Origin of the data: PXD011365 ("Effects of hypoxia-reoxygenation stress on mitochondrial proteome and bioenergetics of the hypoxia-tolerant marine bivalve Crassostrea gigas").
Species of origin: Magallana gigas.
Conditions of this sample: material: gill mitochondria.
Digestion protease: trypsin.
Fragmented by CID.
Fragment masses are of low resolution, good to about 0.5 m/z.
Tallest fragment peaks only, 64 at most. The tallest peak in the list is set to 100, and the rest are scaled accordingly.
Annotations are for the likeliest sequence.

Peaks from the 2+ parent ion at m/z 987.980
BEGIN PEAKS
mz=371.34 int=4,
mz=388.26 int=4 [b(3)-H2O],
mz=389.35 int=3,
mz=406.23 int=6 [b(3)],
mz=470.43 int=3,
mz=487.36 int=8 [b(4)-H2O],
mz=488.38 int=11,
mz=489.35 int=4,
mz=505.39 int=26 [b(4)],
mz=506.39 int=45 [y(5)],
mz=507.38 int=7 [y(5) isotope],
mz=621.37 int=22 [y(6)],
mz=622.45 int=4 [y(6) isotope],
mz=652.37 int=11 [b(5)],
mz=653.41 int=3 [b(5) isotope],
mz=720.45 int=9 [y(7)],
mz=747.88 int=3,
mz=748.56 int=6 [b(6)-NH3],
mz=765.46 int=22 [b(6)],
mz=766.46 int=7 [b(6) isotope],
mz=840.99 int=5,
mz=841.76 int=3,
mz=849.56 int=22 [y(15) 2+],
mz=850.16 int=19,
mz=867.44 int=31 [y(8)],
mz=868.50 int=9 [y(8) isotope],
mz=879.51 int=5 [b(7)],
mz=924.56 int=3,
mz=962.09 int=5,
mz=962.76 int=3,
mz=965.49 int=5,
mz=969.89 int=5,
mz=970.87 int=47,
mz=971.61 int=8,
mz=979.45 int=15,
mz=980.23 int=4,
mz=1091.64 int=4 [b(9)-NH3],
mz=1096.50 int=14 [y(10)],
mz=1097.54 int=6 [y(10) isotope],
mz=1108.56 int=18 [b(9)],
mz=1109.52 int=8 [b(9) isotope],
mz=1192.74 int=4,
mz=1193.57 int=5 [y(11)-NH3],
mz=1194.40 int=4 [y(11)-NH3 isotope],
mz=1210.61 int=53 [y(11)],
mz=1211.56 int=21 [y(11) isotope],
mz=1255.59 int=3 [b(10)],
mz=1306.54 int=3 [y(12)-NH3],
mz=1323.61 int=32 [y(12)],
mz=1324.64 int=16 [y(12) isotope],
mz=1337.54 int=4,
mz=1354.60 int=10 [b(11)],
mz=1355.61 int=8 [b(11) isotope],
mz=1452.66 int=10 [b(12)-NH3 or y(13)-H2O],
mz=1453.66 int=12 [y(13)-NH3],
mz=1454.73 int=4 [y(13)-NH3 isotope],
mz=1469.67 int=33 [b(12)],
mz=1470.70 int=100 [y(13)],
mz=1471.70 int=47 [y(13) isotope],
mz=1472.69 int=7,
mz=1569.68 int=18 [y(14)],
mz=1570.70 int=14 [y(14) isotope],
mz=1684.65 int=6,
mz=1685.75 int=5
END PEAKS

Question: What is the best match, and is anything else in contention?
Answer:
  YNKVFINNDFVDSQSGK [99%]

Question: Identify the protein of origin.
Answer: aldehyde dehydrogenase (NAD(+)) (CGI_10012671, K1QNT7), residues 38 to 54.

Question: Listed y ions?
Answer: y5, y6, y7, y8, y10, y11, y12, y13, y14 and y15.

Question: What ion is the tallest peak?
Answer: The ion y(13) accounts for m/z 1470.70: the last 13 residues (FINNDFVDSQSGK), charge 1+.

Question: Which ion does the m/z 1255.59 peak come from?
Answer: That's b(10) at m/z 1255.59, in other words the first 10 residues (YNKVFINNDF), charge 1+.